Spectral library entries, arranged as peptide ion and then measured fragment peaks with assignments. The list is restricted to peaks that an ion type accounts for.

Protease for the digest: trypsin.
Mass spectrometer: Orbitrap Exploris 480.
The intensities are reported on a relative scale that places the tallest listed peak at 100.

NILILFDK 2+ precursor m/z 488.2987
120.081 13 immonium F
129.102 10 y1-18
130.086 4 y1-17
147.113 11 y1
199.181 15 int IL-28
200.139 100 a2
227.176 29 int IL
228.135 23 b2
233.165 12 int LF-28
235.108 1 int FD-28
244.130 3 y2-18
261.160 18 int LF
262.140 22 y2
263.103 1 int FD
313.224 1 a3
323.208 1 b3-18
324.191 1 b3-17
340.260 13 int ILI
341.219 8 b3
374.245 4 int ILF
376.186 8 int LFD
391.197 2 y3-18
409.208 39 y3
522.292 45 y4
635.376 37 y5
748.460 79 y6
861.541 1 y7
Match confidence: 0.99

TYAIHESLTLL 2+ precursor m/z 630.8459
110.071 9 immonium H
132.102 22 y1
136.076 17 immonium Y
173.129 2 int SL-28
183.113 2 int SL-18
187.144 14 int LT-28
197.129 3 int LT-18
201.123 3 int SL
207.113 5 int YA-28
215.139 10 int LT
235.108 9 int YA
237.124 37 a2
245.186 19 y2
251.151 2 int IH
265.119 14 b2
267.109 7 int HE
322.188 5 int AIH
336.130 2 int HES-18
336.155 9 b3
354.141 4 int HES
380.193 2 int IHE
451.229 5 int AIHE
467.225 4 int IHES
558.303 7 a5
586.299 17 b5
687.343 3 a6
697.330 3 b6-18
715.341 32 b6
774.378 3 a7
784.362 12 b7-18
802.373 37 b7
887.464 13 a8
897.446 32 b8-18
915.456 24 b8
978.569 2 y9-18
988.509 4 a9
996.572 2 y9
998.494 100 b9-18
1016.503 31 b9
1111.575 5 b10-18
1129.593 4 b10
Match confidence: 0.99

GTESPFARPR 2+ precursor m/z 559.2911
120.081 3 immonium F
141.066 2 b2-18
159.076 2 b2
175.119 4 y1
270.109 3 b3-18
272.172 2 y2
482.283 2 y4-17
629.352 3 y5-17
646.377 2 y5
726.404 16 y6-17
743.431 14 y6
813.438 6 y7-17
830.467 19 y7
846.408 2 b8
926.430 1 b9-17
941.497 1 y8-18
942.484 1 y8-17
943.471 2 b9
959.505 4 y8
1060.561 1 y9
1117.574 100 p
Match confidence: 0.99